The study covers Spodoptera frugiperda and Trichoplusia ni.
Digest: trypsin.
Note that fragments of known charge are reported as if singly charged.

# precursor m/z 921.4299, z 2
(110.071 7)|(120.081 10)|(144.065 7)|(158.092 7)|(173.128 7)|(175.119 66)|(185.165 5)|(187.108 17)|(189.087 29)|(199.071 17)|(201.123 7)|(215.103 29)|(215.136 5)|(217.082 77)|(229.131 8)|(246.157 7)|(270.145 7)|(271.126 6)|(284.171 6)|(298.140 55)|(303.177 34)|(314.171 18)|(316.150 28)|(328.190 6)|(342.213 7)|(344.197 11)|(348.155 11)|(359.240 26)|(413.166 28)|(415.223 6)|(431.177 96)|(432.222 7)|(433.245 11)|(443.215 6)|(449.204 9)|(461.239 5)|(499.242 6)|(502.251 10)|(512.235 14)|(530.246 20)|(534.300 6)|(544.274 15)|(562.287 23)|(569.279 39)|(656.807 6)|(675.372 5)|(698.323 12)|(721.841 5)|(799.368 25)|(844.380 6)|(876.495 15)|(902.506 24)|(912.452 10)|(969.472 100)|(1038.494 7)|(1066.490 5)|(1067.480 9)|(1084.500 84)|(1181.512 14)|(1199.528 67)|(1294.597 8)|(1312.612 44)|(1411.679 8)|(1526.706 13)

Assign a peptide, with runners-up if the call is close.
DTVDVLDN(deam)GLTEHEQR
Assignment confidence: confident, 99%
Also possible: none found

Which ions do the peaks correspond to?
ion	m/z
y1	175.119
y2	303.177
y3	432.222
y4	569.279
y5	698.323
y6	799.368
y7	912.452
y8	969.472
y9	1084.500
y10	1199.528
y11	1312.612
y11++	656.807
y12	1411.679
y13	1526.706
b2	217.082
b3	316.150
b4	431.177
b5	530.246
y1-NH3	158.092
y9-H2O	1066.490
y9-NH3	1067.480
y10-H2O	1181.512
y11-H2O	1294.597
b2-H2O	199.071
b3-H2O	298.140
b4-H2O	413.166
b5-H2O	512.235
a2	189.087
a5	502.251
internal TV-CO	173.128
internal VD-CO	187.108
internal TV	201.123
internal VD	215.103
internal VDV	314.171
internal DVLD	443.215
imm. H	110.071

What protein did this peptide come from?
SFRICE_008216 (SFRICE_008216, A0A2H1V9V9, Spodoptera frugiperda), residues 278 to 293 (shared; other genes: 1).

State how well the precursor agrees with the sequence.
Referenced to the computed m/z of 921.4292, the error is +0.7 ppm.

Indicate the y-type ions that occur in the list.
y1, y2, y3, y4, y5, y6, y7, y8, y9, y10, y11, y12 and y13.

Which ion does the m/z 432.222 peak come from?
The ion y3 accounts for m/z 432.222: the last 3 residues (EQR), charge 1+.